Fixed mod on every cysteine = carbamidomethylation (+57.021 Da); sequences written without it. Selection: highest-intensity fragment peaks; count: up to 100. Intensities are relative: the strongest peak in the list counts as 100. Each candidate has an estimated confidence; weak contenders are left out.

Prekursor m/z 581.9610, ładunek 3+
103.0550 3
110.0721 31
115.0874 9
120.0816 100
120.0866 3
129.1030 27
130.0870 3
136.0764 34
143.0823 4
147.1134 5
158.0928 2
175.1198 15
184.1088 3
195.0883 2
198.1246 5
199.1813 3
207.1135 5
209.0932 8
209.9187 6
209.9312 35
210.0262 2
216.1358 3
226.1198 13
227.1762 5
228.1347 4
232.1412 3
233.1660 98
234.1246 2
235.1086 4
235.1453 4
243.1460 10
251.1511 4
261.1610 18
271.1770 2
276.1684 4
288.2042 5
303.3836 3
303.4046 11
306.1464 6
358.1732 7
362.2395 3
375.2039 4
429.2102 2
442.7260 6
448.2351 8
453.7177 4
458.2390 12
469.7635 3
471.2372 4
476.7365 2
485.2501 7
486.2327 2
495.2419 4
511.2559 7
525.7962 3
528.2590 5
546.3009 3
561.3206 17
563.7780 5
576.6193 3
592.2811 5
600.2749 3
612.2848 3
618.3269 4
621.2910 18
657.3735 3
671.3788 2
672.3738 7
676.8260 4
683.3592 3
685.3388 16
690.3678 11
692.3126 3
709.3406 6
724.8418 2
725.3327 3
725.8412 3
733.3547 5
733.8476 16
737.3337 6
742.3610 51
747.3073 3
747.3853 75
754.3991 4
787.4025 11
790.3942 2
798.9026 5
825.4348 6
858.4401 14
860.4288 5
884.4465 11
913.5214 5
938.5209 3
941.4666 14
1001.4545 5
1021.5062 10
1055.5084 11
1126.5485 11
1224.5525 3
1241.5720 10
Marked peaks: 175.1198 y1+, 288.2042 y2+, 448.2351 y3+, 561.3206 y4+, 690.3678 y5+, 747.3853 y6+, 884.4465 y7+, 442.7260 y7++, 941.4666 y8+, 471.2372 y8++, 1055.5084 y9+, 528.2590 y9++, 1126.5485 y10+, 563.7780 y10++, 1241.5720 y11+, 621.2910 y11++, 685.3388 y12++, 742.3610 y13++, 495.2419 y13+++, 798.9026 y14++, 261.1610 b2+, 375.2039 b3+, 618.3269 b5+, 860.4288 b8+, 592.2811 b11++, 158.0928 y1-NH3+, 271.1770 y2-NH3+, 1224.5525 y11-NH3+, 612.2848 y11-H2O++, 676.8260 y12-NH3++, 733.3547 y13-H2O++, 733.8476 y13-NH3++, 790.3942 y14-NH3++, 233.1660 a2+, 195.0883 internal GH, 228.1347 internal IN, 243.1460 internal NK, 358.1732 internal NKD, 429.2102 internal NKDA, 110.0721 H immonium, 120.0816 F immonium
Rank 1: FINKDANGHGELCIR - 99%
Formula: C74H118N24O23S; Precursor mass error: +5.1 ppm; Bonds covered: 14 of 14; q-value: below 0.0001; Source protein: Very long-chain-fatty-acid--CoA ligase bubblegum (bgm, Q9V3S9); Residues: 452-466; Organism: Drosophila melanogaster; Precursor neutral mass: 1742.861 Da; Order not shown by the fragments: none

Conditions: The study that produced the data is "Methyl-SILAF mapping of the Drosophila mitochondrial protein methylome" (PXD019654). Sample species: Drosophila melanogaster. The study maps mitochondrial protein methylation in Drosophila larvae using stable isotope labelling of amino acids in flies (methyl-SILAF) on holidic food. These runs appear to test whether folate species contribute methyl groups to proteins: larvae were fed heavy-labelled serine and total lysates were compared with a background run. Protease used: trypsin. Ions fragmented via HCD.